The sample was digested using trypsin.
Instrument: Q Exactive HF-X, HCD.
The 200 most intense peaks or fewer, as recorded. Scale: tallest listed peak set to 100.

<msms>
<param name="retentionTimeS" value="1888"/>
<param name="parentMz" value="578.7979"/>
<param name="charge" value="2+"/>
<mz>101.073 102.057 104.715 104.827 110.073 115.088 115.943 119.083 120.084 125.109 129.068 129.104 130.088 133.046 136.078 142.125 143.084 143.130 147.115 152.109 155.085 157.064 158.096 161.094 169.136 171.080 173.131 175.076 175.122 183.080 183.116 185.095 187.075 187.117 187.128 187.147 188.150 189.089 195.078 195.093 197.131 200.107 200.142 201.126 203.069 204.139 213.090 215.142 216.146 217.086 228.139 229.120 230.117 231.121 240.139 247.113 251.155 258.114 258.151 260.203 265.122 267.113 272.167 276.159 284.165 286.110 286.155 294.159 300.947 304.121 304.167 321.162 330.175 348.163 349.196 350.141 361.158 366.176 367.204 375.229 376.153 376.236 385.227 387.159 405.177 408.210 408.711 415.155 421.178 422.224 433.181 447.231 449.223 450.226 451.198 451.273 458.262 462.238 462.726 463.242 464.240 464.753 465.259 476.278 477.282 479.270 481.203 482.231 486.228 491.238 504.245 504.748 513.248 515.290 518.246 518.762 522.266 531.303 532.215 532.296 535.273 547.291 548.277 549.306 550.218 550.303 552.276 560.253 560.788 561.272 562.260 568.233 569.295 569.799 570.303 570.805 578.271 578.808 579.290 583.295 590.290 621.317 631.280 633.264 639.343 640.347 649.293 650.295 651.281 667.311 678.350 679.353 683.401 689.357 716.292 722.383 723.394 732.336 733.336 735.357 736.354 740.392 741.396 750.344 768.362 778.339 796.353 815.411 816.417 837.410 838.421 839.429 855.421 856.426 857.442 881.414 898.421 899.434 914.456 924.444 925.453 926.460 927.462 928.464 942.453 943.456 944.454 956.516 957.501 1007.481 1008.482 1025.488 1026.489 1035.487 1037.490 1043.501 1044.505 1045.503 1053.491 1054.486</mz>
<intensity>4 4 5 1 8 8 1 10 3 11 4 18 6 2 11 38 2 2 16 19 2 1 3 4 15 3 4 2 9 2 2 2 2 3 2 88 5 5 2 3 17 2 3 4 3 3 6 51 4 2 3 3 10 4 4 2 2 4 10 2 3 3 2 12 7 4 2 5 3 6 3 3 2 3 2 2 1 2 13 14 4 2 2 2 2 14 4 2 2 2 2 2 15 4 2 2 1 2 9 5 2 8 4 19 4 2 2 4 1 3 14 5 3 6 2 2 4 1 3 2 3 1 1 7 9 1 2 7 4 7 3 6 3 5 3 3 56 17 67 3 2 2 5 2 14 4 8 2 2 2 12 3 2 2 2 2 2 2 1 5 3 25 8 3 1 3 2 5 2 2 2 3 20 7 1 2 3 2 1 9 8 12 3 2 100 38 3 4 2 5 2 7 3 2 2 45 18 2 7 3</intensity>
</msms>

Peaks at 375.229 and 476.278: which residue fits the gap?
The spacing comes out at 101.049. That corresponds to threonine (T), residue mass 101.048.

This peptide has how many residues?
The peptide is 10 residues long.

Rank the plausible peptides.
{"LTSDTYTVEK": "99%"}

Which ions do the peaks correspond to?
[(102.057, "immonium E"), (129.104, "y1-H2O"), (130.088, "y1-NH3"), (136.078, "immonium Y"), (147.115, "y1"), (161.094, "TS-CO internal"), (171.080, "TS-H2O internal"), (173.131, "TV-CO internal"), (175.076, "SD-CO internal"), (183.116, "TV-H2O internal"), (187.147, "a2"), (188.150, "a2 13C"), (189.089, "TS internal"), (197.131, "b2-H2O"), (201.126, "TV internal"), (203.069, "SD internal"), (215.142, "b2"), (216.146, "b2 13C"), (217.086, "DT internal"), (247.113, "TY-H2O internal"), (258.151, "y2-H2O"), (265.122, "TY internal"), (276.159, "y2"), (284.165, "b3-H2O"), (304.121, "TSD internal"), (375.229, "y3"), (376.236, "y3 13C"), (458.262, "y4-H2O"), (462.726, "y8-H2O(2+)"), (476.278, "y4"), (477.282, "y4 13C"), (481.203, "DTYT internal"), (513.248, "y9-H2O(2+)"), (639.343, "y5"), (640.347, "y5 13C"), (722.383, "y6-H2O"), (740.392, "y6"), (741.396, "y6 13C"), (837.410, "y7-H2O"), (838.421, "y7-H2O 13C"), (855.421, "y7"), (856.426, "y7 13C"), (924.444, "y8-H2O"), (925.453, "y8-H2O 13C"), (942.453, "y8"), (943.456, "y8 13C"), (944.454, "y8 13C2"), (1025.488, "y9-H2O"), (1026.489, "y9-H2O 13C"), (1043.501, "y9"), (1044.505, "y9 13C"), (1045.503, "y9 13C2")]
Further peaks fit a co-eluting peptide: LDIHESTVSR, charge 2, m/z 578.81; its peaks: y1 175.122, b2 229.120, b4 479.270, y5 549.306, y6 678.350, y7 815.411